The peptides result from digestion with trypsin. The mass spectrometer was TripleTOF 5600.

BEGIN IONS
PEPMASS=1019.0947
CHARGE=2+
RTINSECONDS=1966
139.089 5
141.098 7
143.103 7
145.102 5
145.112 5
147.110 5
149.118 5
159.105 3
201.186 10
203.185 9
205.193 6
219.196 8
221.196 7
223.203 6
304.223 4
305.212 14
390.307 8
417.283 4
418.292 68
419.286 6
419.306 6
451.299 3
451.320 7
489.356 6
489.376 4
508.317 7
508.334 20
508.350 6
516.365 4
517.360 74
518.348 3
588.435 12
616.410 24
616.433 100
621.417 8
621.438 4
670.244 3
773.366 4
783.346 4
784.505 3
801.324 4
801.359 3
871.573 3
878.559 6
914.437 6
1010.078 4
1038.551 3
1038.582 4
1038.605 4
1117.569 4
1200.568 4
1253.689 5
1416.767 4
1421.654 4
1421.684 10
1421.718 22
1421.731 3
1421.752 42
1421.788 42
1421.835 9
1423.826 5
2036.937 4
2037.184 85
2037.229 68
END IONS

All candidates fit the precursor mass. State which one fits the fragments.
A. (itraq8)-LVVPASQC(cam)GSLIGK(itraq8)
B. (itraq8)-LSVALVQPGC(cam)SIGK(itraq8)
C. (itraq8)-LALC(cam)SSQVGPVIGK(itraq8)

A
The b and y ion matches total 10 for A, 5 for B and 5 for C.

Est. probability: 99%
Matched peaks:
616.433	b3+
2037.184	p+
517.360	b2+
418.292	b1+
1421.752	y11+
508.334	y2+
305.212	intact tag
588.435	a3+
621.417	y3+
451.320	y1+
878.559	y6+
1253.689	y9+
1038.582	y7+
1010.078	p-H2O++
1416.767	b11+
784.505	b5+